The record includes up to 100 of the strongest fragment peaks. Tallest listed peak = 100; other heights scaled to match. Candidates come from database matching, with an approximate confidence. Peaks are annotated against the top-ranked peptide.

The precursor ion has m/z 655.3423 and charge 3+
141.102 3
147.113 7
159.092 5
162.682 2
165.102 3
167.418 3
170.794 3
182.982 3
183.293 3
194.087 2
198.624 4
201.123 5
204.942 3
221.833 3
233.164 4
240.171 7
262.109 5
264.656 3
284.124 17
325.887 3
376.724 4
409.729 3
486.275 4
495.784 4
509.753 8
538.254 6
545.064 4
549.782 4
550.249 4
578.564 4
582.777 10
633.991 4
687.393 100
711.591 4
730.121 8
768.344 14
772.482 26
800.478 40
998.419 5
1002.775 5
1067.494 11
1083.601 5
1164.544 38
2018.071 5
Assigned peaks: y1 (147.113); internal-PAD (284.124); y4 (538.254); y10++ (582.777); b6 (687.393); y6 (768.344); a7 (772.482); b7 (800.478); y9 (1067.494); b10 (1083.601); y10 (1164.544)
Best match: RLFVGNLPADITEDEFK, high, 90%
PTMs: none
Elemental formula: C89H138N22O28
Precursor mass error: -0.0 ppm
Protein match: Splicing factor, proline- and glutamine-rich (Sfpq, Q8VIJ6)
Observed mass: 1963.005 Da
Peptide ends: one end was not made by the enzyme
Stretches of unproven order: R1-N6, A9-D10, T12-E13, D14-F16

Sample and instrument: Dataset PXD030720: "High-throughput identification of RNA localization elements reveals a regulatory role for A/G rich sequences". The sample originates from Mus musculus. Recorded for this sample: material: RNA pull-down eluate from differentiated neuronal cell lysate; extract: desthiobiotinylated RNA affinity purification. Proteins were proteolysed with trypsin. These spectra were measured on Q Exactive HF. Fragment peaks have been charge-reduced to 1+ wherever their charge could be determined.